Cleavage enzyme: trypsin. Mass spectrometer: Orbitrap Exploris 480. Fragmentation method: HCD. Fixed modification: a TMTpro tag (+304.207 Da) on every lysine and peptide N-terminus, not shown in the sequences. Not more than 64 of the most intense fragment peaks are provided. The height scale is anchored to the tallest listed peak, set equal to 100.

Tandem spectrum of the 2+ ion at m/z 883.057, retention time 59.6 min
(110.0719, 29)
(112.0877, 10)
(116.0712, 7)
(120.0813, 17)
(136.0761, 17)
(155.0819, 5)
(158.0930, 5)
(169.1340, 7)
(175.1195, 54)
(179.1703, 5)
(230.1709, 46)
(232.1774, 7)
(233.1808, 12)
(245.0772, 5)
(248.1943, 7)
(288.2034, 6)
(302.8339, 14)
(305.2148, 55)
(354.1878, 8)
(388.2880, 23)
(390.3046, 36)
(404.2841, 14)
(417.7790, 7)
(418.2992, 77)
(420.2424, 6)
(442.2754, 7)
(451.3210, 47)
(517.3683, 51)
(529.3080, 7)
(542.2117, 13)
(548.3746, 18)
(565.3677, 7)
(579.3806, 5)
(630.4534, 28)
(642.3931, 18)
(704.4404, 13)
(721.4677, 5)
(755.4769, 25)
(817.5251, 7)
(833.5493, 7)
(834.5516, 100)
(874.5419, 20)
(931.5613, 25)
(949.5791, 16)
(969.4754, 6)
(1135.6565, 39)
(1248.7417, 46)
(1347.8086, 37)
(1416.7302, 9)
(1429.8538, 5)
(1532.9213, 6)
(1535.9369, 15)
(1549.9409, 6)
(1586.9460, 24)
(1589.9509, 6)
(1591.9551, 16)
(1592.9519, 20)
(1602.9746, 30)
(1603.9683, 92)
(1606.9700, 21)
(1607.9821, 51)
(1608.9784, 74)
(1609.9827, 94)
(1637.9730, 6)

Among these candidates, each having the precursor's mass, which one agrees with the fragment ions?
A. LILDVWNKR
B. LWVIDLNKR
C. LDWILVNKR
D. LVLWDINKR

Final answer: D, LVLWDINKR.

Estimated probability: 99%
Ions assigned:
immonium R-NH3 112.09
y1-NH3 158.09
y1 175.12
intact tag 305.21
a1 390.30
y4(2+) 417.78
b1 418.30
b2 517.37
b3 630.45
y3-NH3 704.44
y3 721.47
y4-NH3 817.53
y4 834.55
precursor-NH3(2+) 874.54
b5 931.56
y5 949.58
y6 1135.66
y7 1248.74
y8 1347.81